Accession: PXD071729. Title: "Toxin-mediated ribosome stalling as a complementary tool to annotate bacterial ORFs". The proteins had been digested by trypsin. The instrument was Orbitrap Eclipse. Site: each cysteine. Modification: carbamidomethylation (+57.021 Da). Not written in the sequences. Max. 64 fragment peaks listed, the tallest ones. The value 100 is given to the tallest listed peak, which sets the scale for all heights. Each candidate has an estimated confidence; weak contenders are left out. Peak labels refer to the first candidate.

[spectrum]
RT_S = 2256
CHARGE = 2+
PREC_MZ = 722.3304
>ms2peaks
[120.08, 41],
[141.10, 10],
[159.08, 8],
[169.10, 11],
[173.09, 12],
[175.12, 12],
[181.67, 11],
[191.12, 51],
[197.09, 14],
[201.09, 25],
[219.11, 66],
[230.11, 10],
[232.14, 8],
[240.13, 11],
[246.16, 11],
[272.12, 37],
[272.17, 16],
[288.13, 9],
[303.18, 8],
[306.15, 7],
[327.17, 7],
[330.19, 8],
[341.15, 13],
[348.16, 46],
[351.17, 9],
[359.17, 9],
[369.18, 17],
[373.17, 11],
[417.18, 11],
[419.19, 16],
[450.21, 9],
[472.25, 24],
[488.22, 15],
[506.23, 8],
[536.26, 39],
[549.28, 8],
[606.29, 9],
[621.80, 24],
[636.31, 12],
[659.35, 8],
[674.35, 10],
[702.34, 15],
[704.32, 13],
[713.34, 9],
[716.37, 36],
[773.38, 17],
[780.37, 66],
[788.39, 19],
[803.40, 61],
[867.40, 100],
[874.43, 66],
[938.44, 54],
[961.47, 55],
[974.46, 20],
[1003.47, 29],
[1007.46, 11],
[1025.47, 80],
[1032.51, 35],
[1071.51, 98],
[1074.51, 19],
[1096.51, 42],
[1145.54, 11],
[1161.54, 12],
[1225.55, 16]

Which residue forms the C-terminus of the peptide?
Arginine, i.e. R.

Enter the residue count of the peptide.
Length: 15 residues.

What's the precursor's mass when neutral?
1442.646 Da, found by subtracting 1.00728 from the m/z and multiplying the difference by 2.

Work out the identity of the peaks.
y1 at 175.12 | y2 at 232.14 | y3 at 303.18 | y4 at 450.21 | y6 at 636.31 | y8 at 780.37 | y9 at 867.40 | y10 at 938.44 | y11 at 1025.47 | y12 at 1096.51 | y13 at 1225.55 | b2 at 219.11 | b3 at 348.16 | b4 at 419.19 | b5 at 506.23 | y7-CH4SO at 659.35 | y8-CH4SO at 716.37 | y9-CH4SO at 803.40 | y11-CH4SO at 961.47 | y11-H2O at 1007.46 | y12-CH4SO at 1032.51 | b5-H2O at 488.22 | a2 at 191.12 | int AS at 159.08 | int ASA at 230.11 | int AEA at 272.12 | immonium F at 120.08

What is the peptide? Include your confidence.
FAEASASGSSVM[Oxidation]AGR
Conf.: confident
Likely interfering peptide: EAPAAETATAEEPR, 2+, precursor 721.84. Ions: b2 at 201.09 | y2 at 272.17 | b4 at 369.18 | y6 at 702.34 | y7 at 773.38 | y8 at 874.43 | y9 at 1003.47 | y10 at 1074.51 | y11 at 1145.54